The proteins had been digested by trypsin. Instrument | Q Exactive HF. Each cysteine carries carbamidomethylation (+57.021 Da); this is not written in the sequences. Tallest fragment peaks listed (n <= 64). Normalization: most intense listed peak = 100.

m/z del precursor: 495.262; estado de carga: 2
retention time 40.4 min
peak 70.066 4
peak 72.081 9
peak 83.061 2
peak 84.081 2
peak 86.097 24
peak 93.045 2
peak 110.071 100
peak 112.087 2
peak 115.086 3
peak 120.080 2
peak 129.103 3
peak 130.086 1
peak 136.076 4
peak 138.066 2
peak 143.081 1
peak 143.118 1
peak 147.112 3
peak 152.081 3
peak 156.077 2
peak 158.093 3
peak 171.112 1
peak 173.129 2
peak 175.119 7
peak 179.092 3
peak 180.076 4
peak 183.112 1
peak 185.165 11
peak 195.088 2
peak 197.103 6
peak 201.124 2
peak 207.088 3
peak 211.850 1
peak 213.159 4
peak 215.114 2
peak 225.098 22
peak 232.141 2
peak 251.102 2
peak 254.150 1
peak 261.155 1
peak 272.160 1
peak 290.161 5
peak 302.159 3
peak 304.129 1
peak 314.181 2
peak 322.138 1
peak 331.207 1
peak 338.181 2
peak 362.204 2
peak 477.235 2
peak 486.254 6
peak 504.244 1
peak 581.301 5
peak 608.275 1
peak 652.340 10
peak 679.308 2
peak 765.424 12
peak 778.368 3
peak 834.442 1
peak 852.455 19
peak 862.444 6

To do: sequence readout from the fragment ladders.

Precursor: m/z 495.262; charge: 2+; neutral mass: 988.509 Da.

For the y series, read from the C-terminus and start from water plus a proton (19.018):
y1 175.119: +156.101 = R
y2 232.141: +57.022 = G
y3 331.207: +99.066 = V
y5 581.301: +250.094 = possibly S + Y (order not shown)
y6 652.340: +71.039 = A
y7 765.424: +113.084 = L/I
y8 852.455: +87.031 = S
Step from the last y ion to MH+: 137.06 = H

b series, N-terminal end first, starting from the mass of a proton (1.007):
b2 225.098: +224.091 = possibly H + S (order not shown)
b3 338.181: +113.083 = L/I

Putting the steps together: HSLA[250.094]VGR. This is not a full sequence. L stands for leucine or isoleucine, which have the same mass.

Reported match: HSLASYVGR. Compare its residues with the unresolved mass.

250.094 = SY (calculated 250.095)
The whole peptide comes to 988.509 Da, against 988.509 measured.

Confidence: 99%
Peak labels: {"immonium V": 72.081, "immonium L/I": 86.097, "immonium H": 110.071, "immonium R-NH3": 112.087, "immonium Y": 136.076, "y(1)-NH3": 158.093, "internal SL-CO": 173.129, "y(1)": 175.119, "internal SL-H2O": 183.112, "a(2)": 197.103, "internal SL": 201.124, "b(2)-H2O": 207.088, "y(2)-NH3": 215.114, "b(2)": 225.098, "y(2)": 232.141, "internal SY": 251.102, "internal SLA-H2O": 254.150, "internal SLA": 272.160, "internal ASY-H2O": 304.129, "y(3)-NH3": 314.181, "internal ASY": 322.138, "y(3)": 331.207, "b(3)": 338.181, "precursor-H2O^2": 486.254, "y(5)": 581.301, "y(6)": 652.340, "y(7)": 765.424, "y(8)-H2O": 834.442, "y(8)": 852.455}